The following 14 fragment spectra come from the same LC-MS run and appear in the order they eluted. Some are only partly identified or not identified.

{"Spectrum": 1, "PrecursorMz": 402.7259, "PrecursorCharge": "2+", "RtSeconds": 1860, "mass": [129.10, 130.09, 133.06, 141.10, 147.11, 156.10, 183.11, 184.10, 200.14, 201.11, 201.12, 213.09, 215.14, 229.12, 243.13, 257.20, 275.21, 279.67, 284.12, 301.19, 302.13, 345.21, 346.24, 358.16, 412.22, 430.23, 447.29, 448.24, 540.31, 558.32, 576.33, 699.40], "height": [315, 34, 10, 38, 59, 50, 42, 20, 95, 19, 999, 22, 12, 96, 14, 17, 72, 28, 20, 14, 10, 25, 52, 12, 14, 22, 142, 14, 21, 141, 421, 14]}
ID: DIETAKK, probability 0.99
Modified residues: none; Error: -2.0 ppm; Share of listed intensity explained: 91%; Backbone bonds with an ion: 6 of 6; Order not fixed by the main ion series: none
Peak annotations: 201.12 is a2; 576.33 is y5; 129.10 is y1-H2O; 447.29 is y4; 558.32 is y5-H2O; 229.12 is b2; 200.14 is AK internal; 275.21 is y2; 147.11 is y1; 346.24 is y3; 130.09 is y1-NH3; 279.67 is y5-H2O²⁺; 345.21 is y6²⁺; 430.23 is ETAK internal; 284.12 is ETA-H2O internal; 257.20 is y2-H2O; 301.19 is TAK internal; 243.13 is IE internal; 215.14 is IE-CO internal; 358.16 is b3; 302.13 is ETA internal

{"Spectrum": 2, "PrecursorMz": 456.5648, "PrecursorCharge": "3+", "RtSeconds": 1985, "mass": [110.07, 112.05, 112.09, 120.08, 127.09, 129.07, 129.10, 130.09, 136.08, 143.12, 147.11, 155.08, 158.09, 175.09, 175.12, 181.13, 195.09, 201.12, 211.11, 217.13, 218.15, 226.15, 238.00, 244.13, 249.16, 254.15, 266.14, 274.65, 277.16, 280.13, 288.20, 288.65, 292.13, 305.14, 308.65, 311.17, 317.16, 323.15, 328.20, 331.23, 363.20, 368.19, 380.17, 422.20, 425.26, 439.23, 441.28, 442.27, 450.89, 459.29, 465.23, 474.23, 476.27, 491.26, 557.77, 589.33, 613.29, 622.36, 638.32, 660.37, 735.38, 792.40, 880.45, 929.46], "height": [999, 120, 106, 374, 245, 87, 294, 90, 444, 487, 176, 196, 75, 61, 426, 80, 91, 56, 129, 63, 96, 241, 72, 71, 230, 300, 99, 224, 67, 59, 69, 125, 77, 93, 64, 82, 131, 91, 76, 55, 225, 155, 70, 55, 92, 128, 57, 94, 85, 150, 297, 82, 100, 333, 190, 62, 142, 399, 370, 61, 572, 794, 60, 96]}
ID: [+26.0157]-VQGQHGPFQSTR, probability 0.85; anything else, probability 0.15
Modified residues: an acetaldehyde adduct on the N-terminus; Error: -1.2 ppm; Share of listed intensity explained: 62%; Backbone bonds with an ion: 9 of 11; Order not fixed by the main ion series: V1-Q2, S10-T11
Peak annotations: 110.07 is imm(H); 792.40 is y7; 735.38 is y6; 175.12 is y1; 120.08 is imm(F); 638.32 is y5; 491.26 is y4; 254.15 is b2; 465.23 is y8²⁺; 127.09 is GP-CO internal; 226.15 is a2; 363.20 is y3; 155.08 is GP internal; 557.77 is y10²⁺; 368.19 is y6²⁺; 613.29 is y11-NH3²⁺; 317.16 is b6²⁺; 439.23 is b4; 288.65 is b5²⁺; 112.09 is imm(R-NH3); 929.46 is y8; 323.15 is GQH internal; 195.09 is HG internal; 450.89 is precursor-NH3³⁺; 311.17 is b3; 474.23 is y4-NH3; 158.09 is y1-NH3; 380.17 is GQHG internal; 308.65 is b6-NH3²⁺; 280.13 is b5-NH3²⁺; 422.20 is b4-NH3

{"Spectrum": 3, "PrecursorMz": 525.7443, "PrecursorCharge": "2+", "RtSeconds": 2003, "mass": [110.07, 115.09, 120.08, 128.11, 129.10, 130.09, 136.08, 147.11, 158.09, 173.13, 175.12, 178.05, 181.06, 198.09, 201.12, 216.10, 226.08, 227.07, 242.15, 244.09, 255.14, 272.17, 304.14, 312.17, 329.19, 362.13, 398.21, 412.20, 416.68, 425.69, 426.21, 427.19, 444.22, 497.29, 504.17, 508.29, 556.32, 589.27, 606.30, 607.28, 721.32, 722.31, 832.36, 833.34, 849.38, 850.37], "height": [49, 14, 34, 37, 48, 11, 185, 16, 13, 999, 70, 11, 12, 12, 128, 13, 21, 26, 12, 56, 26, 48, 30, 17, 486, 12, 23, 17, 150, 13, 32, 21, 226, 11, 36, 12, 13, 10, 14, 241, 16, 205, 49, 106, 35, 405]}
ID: SIQDYN[+0.9840]GPR, probability 0.99
Modified residues: deamidation on N6; Error: -3.6 ppm; Share of listed intensity explained: 77%; Backbone bonds with an ion: 6 of 8; Order not fixed by the main ion series: S1-I2, Q3-D4
Peak annotations: 173.13 is a2; 329.19 is y3; 850.37 is y7; 444.22 is y4; 136.08 is imm(Y); 416.68 is y7-H2O²⁺; 201.12 is b2; 833.34 is y7-NH3; 175.12 is y1; 244.09 is QD internal; 832.36 is y7-H2O; 272.17 is y2; 426.21 is y4-H2O; 304.14 is y5²⁺; 255.14 is y2-NH3; 427.19 is y4-NH3; 312.17 is y3-NH3; 425.69 is y7²⁺; 216.10 is QD-CO internal; 158.09 is y1-NH3; 242.15 is IQ internal

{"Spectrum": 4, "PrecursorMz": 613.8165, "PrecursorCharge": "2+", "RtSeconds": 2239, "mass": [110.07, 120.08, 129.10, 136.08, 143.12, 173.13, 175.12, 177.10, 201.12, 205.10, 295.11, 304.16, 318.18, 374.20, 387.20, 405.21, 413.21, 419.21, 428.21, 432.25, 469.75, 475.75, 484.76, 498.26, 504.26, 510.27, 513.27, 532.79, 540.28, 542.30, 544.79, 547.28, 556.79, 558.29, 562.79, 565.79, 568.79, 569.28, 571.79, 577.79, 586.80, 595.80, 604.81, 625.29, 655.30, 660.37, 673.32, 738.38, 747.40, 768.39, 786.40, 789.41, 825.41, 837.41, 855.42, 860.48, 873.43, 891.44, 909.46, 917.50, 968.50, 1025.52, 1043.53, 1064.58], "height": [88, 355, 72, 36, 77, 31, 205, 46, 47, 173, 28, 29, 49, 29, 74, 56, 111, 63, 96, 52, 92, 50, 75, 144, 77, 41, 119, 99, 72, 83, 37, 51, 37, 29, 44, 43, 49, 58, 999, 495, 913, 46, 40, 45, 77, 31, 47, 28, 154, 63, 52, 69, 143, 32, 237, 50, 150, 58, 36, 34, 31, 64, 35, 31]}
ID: unknown

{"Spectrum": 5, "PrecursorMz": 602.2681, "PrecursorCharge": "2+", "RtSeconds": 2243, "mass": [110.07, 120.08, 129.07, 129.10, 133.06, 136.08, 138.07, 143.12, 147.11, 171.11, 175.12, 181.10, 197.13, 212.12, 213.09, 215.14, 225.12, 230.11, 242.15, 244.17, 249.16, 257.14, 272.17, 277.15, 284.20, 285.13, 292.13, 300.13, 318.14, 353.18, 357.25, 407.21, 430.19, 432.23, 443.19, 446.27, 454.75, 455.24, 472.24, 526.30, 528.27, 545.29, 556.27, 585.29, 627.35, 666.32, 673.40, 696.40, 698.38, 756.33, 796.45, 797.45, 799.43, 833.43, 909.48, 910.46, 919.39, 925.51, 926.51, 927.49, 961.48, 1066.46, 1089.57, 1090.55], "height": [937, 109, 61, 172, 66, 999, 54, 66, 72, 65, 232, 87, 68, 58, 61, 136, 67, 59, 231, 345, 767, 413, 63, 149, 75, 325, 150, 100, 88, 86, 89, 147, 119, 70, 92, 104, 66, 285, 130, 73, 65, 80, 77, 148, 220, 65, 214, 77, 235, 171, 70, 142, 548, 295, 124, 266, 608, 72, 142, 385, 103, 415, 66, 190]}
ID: HFYAYDMTR, probability 0.99
Modified residues: none; Error: +3.1 ppm; Share of listed intensity explained: 37%; Backbone bonds with an ion: 5 of 8; Order not fixed by the main ion series: A4-D6, M7-T8
Peak annotations: 136.08 is imm(Y); 110.07 is imm(H); 919.39 is y7; 1066.46 is y8; 257.14 is a2; 285.13 is b2; 175.12 is y1; 756.33 is y6; 407.21 is y3; 430.19 is b3-H2O; 120.08 is imm(F)

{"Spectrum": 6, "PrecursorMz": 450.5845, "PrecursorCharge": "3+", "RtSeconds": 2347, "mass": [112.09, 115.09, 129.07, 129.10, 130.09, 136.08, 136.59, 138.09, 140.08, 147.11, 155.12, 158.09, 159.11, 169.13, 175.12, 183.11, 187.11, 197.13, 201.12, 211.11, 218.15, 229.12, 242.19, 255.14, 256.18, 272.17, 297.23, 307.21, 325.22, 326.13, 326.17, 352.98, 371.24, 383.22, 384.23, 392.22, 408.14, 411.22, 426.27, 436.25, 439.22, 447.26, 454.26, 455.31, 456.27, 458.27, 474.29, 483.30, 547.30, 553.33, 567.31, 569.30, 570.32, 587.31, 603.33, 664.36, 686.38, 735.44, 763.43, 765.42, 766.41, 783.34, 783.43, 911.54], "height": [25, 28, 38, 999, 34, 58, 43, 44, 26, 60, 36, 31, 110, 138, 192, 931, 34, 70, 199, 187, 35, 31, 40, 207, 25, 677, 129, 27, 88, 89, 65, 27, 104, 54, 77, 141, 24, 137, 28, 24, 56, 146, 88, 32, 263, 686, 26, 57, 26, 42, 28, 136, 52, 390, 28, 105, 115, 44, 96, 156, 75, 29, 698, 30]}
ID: E[-18.0106]VDIKPVESVPR, probability 0.45; EVD[-18.0106]IKPVESVPR, probability 0.40; anything else, probability 0.15
The fragments leave the site open.
Peak annotations (first sequence): 183.11 is a2; 783.43 is y7; 458.27 is y4; 272.17 is y2; 587.31 is y5; 456.27 is y8²⁺; 255.14 is y2-NH3; 201.12 is DI-CO internal; 175.12 is y1; 211.11 is b2; 765.42 is y7-H2O; 447.26 is y8-H2O²⁺; 392.22 is y7²⁺; 169.13 is PV-CO internal; 411.22 is a4; 569.30 is y5-H2O; 686.38 is y6; 159.11 is SV-CO internal; 664.36 is b6; 371.24 is y3; 763.43 is b7; 326.13 is b3; 325.22 is KPV internal; 454.26 is DIKP internal; 766.41 is y7-NH3; 197.13 is PV internal; 326.17 is PVE internal; 439.22 is b4; 383.22 is y7-H2O²⁺; 570.32 is y10²⁺; 735.44 is a7; 136.59 is y2²⁺; 242.19 is IK internal; 187.11 is SV internal; 158.09 is y1-NH3; 229.12 is DI internal; 911.54 is y8; 567.31 is b5; 112.09 is imm(R-NH3)

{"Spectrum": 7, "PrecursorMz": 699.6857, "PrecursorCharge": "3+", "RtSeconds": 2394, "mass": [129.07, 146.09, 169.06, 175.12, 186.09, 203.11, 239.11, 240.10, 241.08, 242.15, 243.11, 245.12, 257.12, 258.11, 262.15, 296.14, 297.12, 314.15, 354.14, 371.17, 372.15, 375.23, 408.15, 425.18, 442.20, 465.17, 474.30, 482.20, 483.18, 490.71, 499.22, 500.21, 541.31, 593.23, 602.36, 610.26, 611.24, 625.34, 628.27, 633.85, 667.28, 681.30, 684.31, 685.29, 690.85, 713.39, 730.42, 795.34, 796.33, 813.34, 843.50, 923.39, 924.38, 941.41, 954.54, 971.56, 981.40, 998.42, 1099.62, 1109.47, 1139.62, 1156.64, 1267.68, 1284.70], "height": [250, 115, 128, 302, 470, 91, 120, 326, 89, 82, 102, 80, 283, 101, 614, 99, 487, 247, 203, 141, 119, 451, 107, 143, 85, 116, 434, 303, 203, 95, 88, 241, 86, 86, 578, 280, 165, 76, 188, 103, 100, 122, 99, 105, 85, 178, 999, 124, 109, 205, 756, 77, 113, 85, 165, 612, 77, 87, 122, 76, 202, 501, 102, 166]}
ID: QQGGQ[+0.9840]QGQQGQQLQQVISR, probability 0.80; QQGGQQ[+0.9840]GQQGQQLQQVISR, probability 0.15
The fragments leave the site open.
Peak annotations (first sequence): 730.42 is y6; 843.50 is y7; 262.15 is y2; 971.56 is y8; 602.36 is y5; 1156.64 is y10; 297.12 is b3-NH3; 186.09 is QG internal; 375.23 is y3; 474.30 is y4; 240.10 is b2-NH3; 482.20 is b5-H2O; 175.12 is y1; 257.12 is b2; 610.26 is b6-H2O; 314.15 is b3; 500.21 is b5; 813.34 is b8; 354.14 is b4-NH3; 483.18 is b5-NH3; 1139.62 is y10-NH3; 628.27 is b6; 713.39 is y6-NH3; 1284.70 is y11; 611.24 is b6-NH3; 954.54 is y8-NH3; 371.17 is b4; 795.34 is b8-H2O; 1099.62 is y9; 239.11 is b2-H2O; 372.15 is QGGQ[+0.9840] internal; 924.38 is b9-NH3; 685.29 is b7; 633.85 is y11-H2O²⁺; 243.11 is QGG internal; 1267.68 is y11-NH3; 258.11 is Q[+0.9840]Q internal; 667.28 is b7-H2O; 296.14 is b3-H2O; 998.42 is b10; 541.31 is y9-H2O²⁺; 442.20 is QGQQ internal; 941.41 is b9; 242.15 is QL internal; 245.12 is y2-NH3; 923.39 is b9-H2O; 981.40 is b10-NH3; 1109.47 is b11-NH3

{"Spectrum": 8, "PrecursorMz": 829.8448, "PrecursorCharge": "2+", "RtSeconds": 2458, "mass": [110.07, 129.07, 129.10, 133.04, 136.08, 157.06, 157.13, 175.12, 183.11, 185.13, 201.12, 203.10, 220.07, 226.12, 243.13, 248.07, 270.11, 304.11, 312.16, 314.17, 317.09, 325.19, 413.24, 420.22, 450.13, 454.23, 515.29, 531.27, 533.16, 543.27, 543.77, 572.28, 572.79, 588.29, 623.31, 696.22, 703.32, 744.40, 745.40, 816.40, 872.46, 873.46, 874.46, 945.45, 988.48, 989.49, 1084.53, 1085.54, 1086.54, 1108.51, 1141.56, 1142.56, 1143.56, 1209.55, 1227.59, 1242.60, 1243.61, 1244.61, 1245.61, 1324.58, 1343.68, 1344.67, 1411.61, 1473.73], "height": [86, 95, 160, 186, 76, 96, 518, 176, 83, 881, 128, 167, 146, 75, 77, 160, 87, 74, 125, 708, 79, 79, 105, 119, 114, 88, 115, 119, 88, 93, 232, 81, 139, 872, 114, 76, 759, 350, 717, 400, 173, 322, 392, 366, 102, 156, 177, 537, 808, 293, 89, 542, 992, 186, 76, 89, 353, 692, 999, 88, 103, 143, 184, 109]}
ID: C[+57.0215]SSDTYEIN[+0.9840]GPC[+57.0215]VR, probability 0.99
Modified residues: carbamidomethylation on C1, deamidation on N9 and carbamidomethylation on C12; Error: +2.3 ppm; Share of listed intensity explained: 27%; Backbone bonds with an ion: 10 of 13; Order not fixed by the main ion series: C1-S2, P11-V13
Peak annotations: 588.29 is y5; 703.32 is y6; 816.40 is y7; 945.45 is y8; 1108.51 is y9; 1209.55 is y10; 133.04 is a1; 1411.61 is y12; 175.12 is y1; 248.07 is b2; 220.07 is a2; 531.27 is y4; 450.13 is b4; 533.16 is b5-H2O; 1324.58 is y11; 270.11 is N[+0.9840]GP internal; 317.09 is b3-H2O; 136.08 is imm(Y); 696.22 is b6-H2O; 304.11 is SDT internal

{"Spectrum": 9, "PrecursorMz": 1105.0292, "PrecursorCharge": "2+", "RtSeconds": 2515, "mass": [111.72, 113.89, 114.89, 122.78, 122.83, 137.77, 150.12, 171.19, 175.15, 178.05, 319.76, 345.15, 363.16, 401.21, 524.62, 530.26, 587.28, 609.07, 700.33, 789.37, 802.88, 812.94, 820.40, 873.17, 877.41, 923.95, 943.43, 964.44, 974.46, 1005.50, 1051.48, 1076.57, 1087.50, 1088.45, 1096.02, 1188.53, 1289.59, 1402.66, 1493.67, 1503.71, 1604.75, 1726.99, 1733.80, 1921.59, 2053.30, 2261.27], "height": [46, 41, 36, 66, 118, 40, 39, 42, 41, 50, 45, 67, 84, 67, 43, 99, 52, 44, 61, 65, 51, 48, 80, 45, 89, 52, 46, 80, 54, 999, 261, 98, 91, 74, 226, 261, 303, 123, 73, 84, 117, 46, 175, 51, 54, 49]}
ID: FNTIETTLTHSSGPASYGGP[+15.9949]R, probability 0.35; FNTIETTLTHSSGP[+15.9949]ASYGGPR, probability 0.35; anything else, probability 0.30
The fragments leave the site open.
Peak annotations (first sequence): 1289.59 is y13; 1051.48 is y11; 1188.53 is y12; 1096.02 is precursor-H2O²⁺; 1733.80 is y17; 1402.66 is y14; 1604.75 is y16; 877.41 is y9; 1503.71 is y15; 363.16 is b3; 964.44 is y10; 820.40 is y8; 345.15 is b3-H2O; 789.37 is b7-H2O; 974.46 is y19²⁺; 923.95 is y18²⁺; 587.28 is b5-H2O; 802.88 is y16²⁺

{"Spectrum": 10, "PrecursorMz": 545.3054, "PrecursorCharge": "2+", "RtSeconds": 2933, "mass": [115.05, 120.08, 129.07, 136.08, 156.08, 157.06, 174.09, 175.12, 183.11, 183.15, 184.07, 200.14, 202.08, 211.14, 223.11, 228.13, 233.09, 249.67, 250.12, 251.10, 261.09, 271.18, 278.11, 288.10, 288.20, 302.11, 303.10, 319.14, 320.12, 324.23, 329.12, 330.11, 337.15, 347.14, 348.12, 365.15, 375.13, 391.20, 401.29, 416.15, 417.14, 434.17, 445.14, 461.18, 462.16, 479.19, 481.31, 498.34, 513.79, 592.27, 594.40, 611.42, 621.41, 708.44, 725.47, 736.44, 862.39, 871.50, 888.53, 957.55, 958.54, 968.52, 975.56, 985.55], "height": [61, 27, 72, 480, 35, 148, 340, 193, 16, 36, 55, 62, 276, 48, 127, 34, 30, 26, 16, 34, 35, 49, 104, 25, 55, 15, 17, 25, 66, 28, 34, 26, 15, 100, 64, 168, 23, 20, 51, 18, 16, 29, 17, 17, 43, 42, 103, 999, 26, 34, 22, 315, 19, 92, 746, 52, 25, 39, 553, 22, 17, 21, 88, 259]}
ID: NSYNLPILR, probability 0.99
Modified residues: none; Error: -1.5 ppm; Share of listed intensity explained: 83%; Backbone bonds with an ion: 8 of 8; Order not fixed by the main ion series: none
Peak annotations: 498.34 is y4; 725.47 is y6; 888.53 is y7; 136.08 is imm(Y); 174.09 is a2; 611.42 is y5; 202.08 is b2; 175.12 is y1; 365.15 is b3; 223.11 is SY-CO internal; 278.11 is YN internal; 481.31 is y4-NH3; 347.14 is b3-H2O; 708.44 is y6-NH3; 975.56 is y8; 348.12 is b3-NH3; 200.14 is NL-CO internal; 184.07 is b2-H2O; 288.20 is y2; 401.29 is y3; 271.18 is y2-NH3; 211.14 is LP internal; 462.16 is b4-NH3; 479.19 is b4; 871.50 is y7-NH3; 183.15 is LP-CO internal; 592.27 is b5; 228.13 is NL internal; 251.10 is SY internal; 233.09 is SY-H2O internal; 324.23 is LPI internal; 249.67 is y4²⁺; 957.55 is y8-H2O; 594.40 is y5-NH3; 391.20 is YNL internal; 958.54 is y8-NH3; 461.18 is b4-H2O; 250.12 is YN-CO internal; 337.15 is a3

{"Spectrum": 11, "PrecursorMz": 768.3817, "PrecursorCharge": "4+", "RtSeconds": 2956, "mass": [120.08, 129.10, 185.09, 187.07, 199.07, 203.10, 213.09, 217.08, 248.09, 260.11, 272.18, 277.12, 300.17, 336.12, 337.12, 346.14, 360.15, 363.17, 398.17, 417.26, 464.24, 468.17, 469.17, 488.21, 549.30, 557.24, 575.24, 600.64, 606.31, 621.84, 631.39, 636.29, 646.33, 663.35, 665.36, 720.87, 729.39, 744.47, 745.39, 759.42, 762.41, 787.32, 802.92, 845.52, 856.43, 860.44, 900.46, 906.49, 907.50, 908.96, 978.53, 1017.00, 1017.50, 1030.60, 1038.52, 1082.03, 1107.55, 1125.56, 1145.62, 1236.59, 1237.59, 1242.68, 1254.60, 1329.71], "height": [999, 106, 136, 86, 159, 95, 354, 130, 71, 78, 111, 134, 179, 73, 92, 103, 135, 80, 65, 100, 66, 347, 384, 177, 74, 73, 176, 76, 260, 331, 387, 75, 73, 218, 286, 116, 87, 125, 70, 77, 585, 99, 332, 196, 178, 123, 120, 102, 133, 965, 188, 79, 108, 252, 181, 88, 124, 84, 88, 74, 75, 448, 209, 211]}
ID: KATTFNVFESQ[+0.9840]PDFQSPN[+0.9840]GQTITINRK, probability 0.98
Modified residues: deamidation on Q11 and deamidation on N18; Error: -2.2 ppm; Share of listed intensity explained: 76%; Backbone bonds with an ion: 17 of 26; Order not fixed by the main ion series: K1-F5, F8-E9, G19-Q20, T23-I24, N25-K27
Peak annotations: 120.08 is imm(F); 908.96 is y16²⁺; 762.41 is b7; 1242.68 is y11; 631.39 is y5; 213.09 is PD internal; 802.92 is y14²⁺; 621.84 is y11²⁺; 665.36 is y12²⁺; 606.31 is y16³⁺; 1030.60 is y9; 663.35 is b6; 1329.71 is y12; 1254.60 is b11; 845.52 is y7; 1038.52 is b9; 488.21 is PDFQ internal; 575.24 is PDFQS internal; 199.07 is ES-H2O internal; 185.09 is SP internal; 360.15 is PDF internal; 277.12 is FE internal; 217.08 is ES internal; 744.47 is y6; 1107.55 is b10-H2O; 860.44 is y15²⁺; 720.87 is y13-NH3²⁺; 1017.50 is y18²⁺ M+1; 129.10 is y1-H2O; 417.26 is y3; 203.10 is TT internal; 1145.62 is y10; 729.39 is y13²⁺; 1125.56 is b10; 363.17 is TFN internal; 1017.00 is y18²⁺; 1237.59 is b11-H2O M+1; 549.30 is b5; 1236.59 is b11-H2O; 745.39 is b7-NH3; 398.17 is PN[+0.9840]GQ internal

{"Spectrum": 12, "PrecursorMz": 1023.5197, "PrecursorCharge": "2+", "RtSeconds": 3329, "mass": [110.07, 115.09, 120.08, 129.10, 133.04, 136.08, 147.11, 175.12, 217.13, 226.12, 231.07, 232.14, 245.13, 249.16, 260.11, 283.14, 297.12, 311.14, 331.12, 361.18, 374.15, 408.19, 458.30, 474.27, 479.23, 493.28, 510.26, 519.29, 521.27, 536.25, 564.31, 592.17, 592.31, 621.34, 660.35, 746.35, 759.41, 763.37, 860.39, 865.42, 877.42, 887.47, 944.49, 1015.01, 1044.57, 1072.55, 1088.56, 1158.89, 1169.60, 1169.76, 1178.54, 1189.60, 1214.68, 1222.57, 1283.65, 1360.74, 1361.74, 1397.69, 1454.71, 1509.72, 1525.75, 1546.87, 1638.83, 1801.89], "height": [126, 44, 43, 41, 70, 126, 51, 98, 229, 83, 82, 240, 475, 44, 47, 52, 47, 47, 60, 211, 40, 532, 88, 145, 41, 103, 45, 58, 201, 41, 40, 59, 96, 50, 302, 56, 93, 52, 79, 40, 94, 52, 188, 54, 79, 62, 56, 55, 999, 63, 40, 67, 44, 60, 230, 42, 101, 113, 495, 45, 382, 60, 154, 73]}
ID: PFYLAGNNPQGQVWIEGR, probability 0.90
Modified residues: none; Error: +6.3 ppm; Share of listed intensity explained: 78%; Backbone bonds with an ion: 16 of 17; Order not fixed by the main ion series: P1-F2
Peak annotations: 1169.60 is y10; 408.19 is b3; 1454.71 is y13; 245.13 is b2; 1525.75 is y14; 660.35 is y5; 232.14 is y2; 1283.65 is y11; 217.13 is a2; 361.18 is y3; 521.27 is b4; 944.49 is y8; 1638.83 is y15; 474.27 is y4; 136.08 is imm(Y); 1397.69 is y12; 493.28 is a4; 175.12 is y1; 592.31 is b5; 877.42 is b8; 759.41 is y6; 226.12 is PQ internal; 860.39 is b8-NH3; 1801.89 is y16; 1072.55 is y9; 746.35 is b7-NH3; 1015.01 is precursor-NH3²⁺; 887.47 is y7; 763.37 is b7; 283.14 is PQG internal; 311.14 is FY internal; 510.26 is PQGQV internal; 120.08 is imm(F); 564.31 is a5

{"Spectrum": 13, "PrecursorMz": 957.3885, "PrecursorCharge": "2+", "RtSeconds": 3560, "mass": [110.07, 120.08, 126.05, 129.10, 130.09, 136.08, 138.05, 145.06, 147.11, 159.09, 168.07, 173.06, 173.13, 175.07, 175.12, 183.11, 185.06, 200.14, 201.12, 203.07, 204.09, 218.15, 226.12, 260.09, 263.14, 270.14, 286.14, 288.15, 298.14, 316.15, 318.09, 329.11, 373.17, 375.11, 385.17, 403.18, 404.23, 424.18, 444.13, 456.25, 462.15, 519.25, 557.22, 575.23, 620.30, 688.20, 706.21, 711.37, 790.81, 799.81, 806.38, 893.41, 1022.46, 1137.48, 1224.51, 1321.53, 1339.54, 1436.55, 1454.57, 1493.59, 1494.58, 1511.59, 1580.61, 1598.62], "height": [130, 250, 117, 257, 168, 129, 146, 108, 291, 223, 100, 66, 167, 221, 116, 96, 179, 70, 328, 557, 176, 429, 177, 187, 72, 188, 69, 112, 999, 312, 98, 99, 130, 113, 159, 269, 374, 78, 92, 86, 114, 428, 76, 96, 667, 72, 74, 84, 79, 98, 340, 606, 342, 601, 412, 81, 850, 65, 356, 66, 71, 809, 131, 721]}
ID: DSLSGDN[+0.9840]SDESWTDWAK, probability 0.99
Modified residues: deamidation on N7; Error: +1.3 ppm; Share of listed intensity explained: 83%; Backbone bonds with an ion: 15 of 16; Order not fixed by the main ion series: D1-S2
Peak annotations: 298.14 is b3-H2O; 1339.54 is y11; 1511.59 is y13; 1598.62 is y14; 620.30 is y5; 893.41 is y7; 1137.48 is y9; 203.07 is b2; 218.15 is y2; 519.25 is y4; 1224.51 is y10; 404.23 is y3; 1454.57 is y12; 1022.46 is y8; 806.38 is y6; 201.12 is y2-NH3; 316.15 is b3; 147.11 is y1; 403.18 is b4; 129.10 is y1-H2O; 159.09 is imm(W); 175.07 is a2; 260.09 is SGD internal; 185.06 is b2-H2O; 130.09 is y1-NH3; 385.17 is b4-H2O; 1580.61 is y14-H2O; 373.17 is LSGD internal; 375.11 is SGDN[+0.9840] internal; 288.15 is a3; 145.06 is SG internal; 799.81 is y14²⁺; 318.09 is DN[+0.9840]S internal; 575.23 is b6; 1321.53 is y11-H2O; 790.81 is y14-H2O²⁺; 557.22 is b6-H2O; 1494.58 is y13-H2O M+1; 200.14 is y2-H2O; 173.06 is GD internal; 1493.59 is y13-H2O; 1436.55 is y12-H2O

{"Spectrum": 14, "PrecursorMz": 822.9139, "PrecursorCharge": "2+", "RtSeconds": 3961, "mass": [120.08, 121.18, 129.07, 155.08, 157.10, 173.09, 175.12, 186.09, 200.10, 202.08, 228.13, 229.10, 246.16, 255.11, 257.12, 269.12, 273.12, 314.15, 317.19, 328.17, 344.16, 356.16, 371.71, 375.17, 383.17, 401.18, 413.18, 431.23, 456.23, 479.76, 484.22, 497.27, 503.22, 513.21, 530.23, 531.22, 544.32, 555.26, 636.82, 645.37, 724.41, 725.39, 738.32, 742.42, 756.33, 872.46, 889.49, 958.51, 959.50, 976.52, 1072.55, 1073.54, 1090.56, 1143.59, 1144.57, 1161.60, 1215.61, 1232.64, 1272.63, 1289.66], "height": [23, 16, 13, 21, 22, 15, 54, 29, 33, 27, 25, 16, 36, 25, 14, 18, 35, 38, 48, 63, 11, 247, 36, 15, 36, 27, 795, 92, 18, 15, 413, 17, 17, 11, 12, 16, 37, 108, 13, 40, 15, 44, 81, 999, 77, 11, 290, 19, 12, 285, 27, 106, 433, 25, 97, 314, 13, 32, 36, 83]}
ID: C[+39.9949]LVGAANSFPTLNAAR, probability 0.70; anything else, probability 0.30
Peak annotations: 742.42 is y7; 413.18 is b4; 1090.56 is y10; 484.22 is b5; 1161.60 is y11; 889.49 is y8; 976.52 is y9; 356.16 is b3; 555.26 is b6; 1073.54 is y10-NH3; 1144.57 is y11-NH3; 431.23 is y4; 1289.66 is y13; 738.32 is b8-H2O; 756.33 is b8; 328.17 is a3; 175.12 is y1; 317.19 is y3; 725.39 is y7-NH3; 645.37 is y6; 314.15 is GAAN internal; 544.32 is y5; 1272.63 is y13-NH3; 246.16 is y2; 273.12 is ANS internal; 200.10 is GAA internal; 1232.64 is y12; 186.09 is AN internal; 202.08 is NS internal; 1072.55 is y10-H2O; 228.13 is LN internal; 1143.59 is y11-H2O; 255.11 is ANS-H2O internal; 120.08 is imm(F); 157.10 is VG internal; 958.51 is y9-H2O; 456.23 is a5; 497.27 is PTLNA internal; 229.10 is a2; 724.41 is y7-H2O; 479.76 is y9-H2O²⁺; 257.12 is AAN internal; 129.07 is GA internal; 636.82 is y13-NH3²⁺; 1215.61 is y12-NH3; 872.46 is y8-NH3; 344.16 is AANS internal

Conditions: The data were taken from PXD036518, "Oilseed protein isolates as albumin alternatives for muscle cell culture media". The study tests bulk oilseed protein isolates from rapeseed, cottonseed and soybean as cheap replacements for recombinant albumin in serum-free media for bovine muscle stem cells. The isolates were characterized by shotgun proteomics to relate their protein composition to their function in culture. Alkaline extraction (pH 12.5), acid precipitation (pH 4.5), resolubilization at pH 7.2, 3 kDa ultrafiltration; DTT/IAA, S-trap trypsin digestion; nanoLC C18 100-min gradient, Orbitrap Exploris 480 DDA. Sample details: organism: Brassica napus; material: rapeseed protein isolate; extract: alkaline extraction, acid precipitation, soluble at pH 7.2, ultrafiltration 3 kDa. Enzyme: trypsin. Mass spectrometer: Orbitrap Exploris 480. Fragmentation method: HCD.